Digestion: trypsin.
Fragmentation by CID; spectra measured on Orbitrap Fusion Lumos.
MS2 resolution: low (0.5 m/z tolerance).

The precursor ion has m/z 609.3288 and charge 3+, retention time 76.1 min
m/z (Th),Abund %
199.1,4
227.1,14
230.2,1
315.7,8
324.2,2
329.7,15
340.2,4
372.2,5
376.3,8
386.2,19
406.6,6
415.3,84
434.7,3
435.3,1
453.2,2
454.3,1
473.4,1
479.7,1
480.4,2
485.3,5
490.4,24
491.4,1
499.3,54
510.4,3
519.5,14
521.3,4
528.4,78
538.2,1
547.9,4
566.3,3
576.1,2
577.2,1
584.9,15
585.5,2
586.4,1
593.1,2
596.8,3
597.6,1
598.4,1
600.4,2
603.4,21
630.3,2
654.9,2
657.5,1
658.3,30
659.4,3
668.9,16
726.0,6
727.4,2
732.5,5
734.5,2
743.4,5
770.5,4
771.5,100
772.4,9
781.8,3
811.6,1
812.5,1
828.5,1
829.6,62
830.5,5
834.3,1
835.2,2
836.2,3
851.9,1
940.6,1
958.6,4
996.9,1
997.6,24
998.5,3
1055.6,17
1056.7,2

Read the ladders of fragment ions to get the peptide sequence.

The precursor's neutral mass is 1824.965 Da, given m/z 609.3288 and charge 3+.

For the y series, read from the C-terminus and start from water plus a proton (19.018):
y1 376.3: +357.3 = K(+229.16)
y2 490.4: +114.1 = N
y3 603.4: +113.0 = L/I
y4 732.5: +129.1 = E
y5 829.6: +97.1 = P
y6 958.6: +129.0 = E
y7 1055.6: +97.0 = P
Beyond the last y ion, up to the whole peptide (MH+): 770.4 = a gap of unknown composition

We read the b series from the N-terminus, starting from a proton (1.007):
b2 521.3: +520.3 = perhaps C(+57.02) + M, or Q + Y, after taking off the terminal +229.16 (order unknown)
b3 658.3: +137.0 = H
b4 771.5: +113.2 = L/I
b6 997.6: +226.1 = perhaps E + P, or L/I + L/I (order unknown)

From these steps alone: {520.3}HLPEPELNK[TMT6plex]. L = Leu or Ile.

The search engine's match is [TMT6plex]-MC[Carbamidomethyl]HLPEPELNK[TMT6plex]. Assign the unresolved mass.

520.3 Da is [TMT6plex]-MC[Carbamidomethyl], whose residues add up to 520.234.
Whole peptide: calculated 1824.963 Da, measured 1824.965.

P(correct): 0.99
Ion assignments: 329.7 b3^2+, 376.3 y1, 386.2 b4^2+, 415.3 y5^2+, 434.7 b5^2+, 490.4 y2, 491.4 y2 iso1, 499.3 b6^2+, 519.5 y7-H2O^2+, 521.3 b2, 528.4 y7^2+, 547.9 b7^2+, 584.9 y8^2+, 603.4 y3, 658.3 b3, 659.4 b3 iso1, 668.9 b9^2+, 726.0 b10^2+, 732.5 y4, 743.4 a4, 771.5 b4, 772.4 b4 iso1, 829.6 y5, 830.5 y5 iso1, 958.6 y6, 997.6 b6, 998.5 b6 iso1, 1055.6 y7, 1056.7 y7 iso1